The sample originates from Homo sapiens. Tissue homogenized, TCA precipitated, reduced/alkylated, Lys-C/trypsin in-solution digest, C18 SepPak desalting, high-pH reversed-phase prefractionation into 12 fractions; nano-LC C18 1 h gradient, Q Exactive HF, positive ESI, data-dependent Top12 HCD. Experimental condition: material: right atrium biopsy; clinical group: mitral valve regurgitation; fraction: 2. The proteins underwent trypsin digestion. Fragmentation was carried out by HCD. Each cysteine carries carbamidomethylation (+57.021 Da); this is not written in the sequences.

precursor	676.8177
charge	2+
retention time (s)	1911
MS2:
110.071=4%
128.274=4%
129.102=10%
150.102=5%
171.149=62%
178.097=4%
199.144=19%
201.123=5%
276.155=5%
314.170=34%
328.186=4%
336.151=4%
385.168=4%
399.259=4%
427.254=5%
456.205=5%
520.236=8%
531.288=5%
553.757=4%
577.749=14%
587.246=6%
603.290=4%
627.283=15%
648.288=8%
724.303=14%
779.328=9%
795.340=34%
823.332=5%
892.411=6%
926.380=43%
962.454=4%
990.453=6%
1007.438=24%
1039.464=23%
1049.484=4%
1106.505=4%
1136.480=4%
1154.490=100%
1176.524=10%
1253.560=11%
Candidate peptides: unidentified